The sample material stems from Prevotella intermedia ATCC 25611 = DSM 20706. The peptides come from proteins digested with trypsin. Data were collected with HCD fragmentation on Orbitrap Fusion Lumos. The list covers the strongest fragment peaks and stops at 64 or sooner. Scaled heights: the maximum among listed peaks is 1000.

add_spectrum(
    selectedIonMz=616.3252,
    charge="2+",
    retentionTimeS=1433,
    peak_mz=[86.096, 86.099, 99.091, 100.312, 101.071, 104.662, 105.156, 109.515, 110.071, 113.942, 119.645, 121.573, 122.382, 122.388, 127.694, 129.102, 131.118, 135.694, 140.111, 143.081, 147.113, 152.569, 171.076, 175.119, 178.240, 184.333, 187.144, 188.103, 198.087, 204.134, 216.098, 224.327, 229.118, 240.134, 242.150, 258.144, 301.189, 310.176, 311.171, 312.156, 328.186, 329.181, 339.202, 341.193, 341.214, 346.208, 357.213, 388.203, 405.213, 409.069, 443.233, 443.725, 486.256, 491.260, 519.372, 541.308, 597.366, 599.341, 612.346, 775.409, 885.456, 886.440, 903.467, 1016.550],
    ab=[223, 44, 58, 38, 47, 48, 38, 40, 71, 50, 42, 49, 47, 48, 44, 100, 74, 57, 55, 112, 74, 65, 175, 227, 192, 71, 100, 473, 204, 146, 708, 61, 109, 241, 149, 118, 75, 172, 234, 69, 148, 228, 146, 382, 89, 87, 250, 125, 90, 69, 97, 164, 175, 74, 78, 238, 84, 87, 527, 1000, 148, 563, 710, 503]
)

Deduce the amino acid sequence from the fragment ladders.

The precursor, m/z 616.3252 with charge state 2+, has neutral mass 1230.636 Da.

Reading from the C-terminal end, the y series starts at water plus a proton (19.018):
y1 147.113: +128.095 = K
y2 204.134: +57.021 = G
y3 341.193: +137.059 = H
y5 541.308: +200.115 = a gap that could be L/I + S, or T + V
y6 612.346: +71.038 = A
y7 775.409: +163.063 = Y
y8 903.467: +128.058 = Q
y9 1016.550: +113.083 = L/I
Intact peptide (MH+) less the final y ion: 215.09 = a gap that could be N + T, or Q + S

b series, read from the N-terminus, starting from a proton (1.007):
b2 216.098: +215.091 = a gap that could be N + T, or Q + S
b3 329.181: +113.083 = L/I

Putting the steps together: [gap 215.091]LQYA[gap 200.115]HGK. This is not a full sequence. Read L as L or I.

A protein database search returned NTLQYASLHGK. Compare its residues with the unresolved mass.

215.091 = NT (calculated 215.091)
200.115 = SL (calculated 200.116)
The whole peptide comes to 1230.636 Da, against 1230.636 measured.

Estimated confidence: 0.99
Identified fragments:
| m/z | ion |
|---|---|
| 147.113 | y1 |
| 204.134 | y2 |
| 341.193 | y3 |
| 541.308 | y5 |
| 612.346 | y6 |
| 775.409 | y7 |
| 903.467 | y8 |
| 1016.550 | y9 |
| 216.098 | b2 |
| 329.181 | b3 |
| 129.102 | y1-18 |
| 885.456 | y8-18 |
| 886.440 | y8-17 |
| 443.233 | y8-18^2+ |
| 443.725 | y8-17^2+ |
| 198.087 | b2-18 |
| 311.171 | b3-18 |
| 312.156 | b3-17 |
| 188.103 | a2 |
| 301.189 | a3 |
| 242.150 | int(LQ) |
| 405.213 | int(LQY) |
| 86.096 | imm L/I |
| 101.071 | imm Q |
| 110.071 | imm H |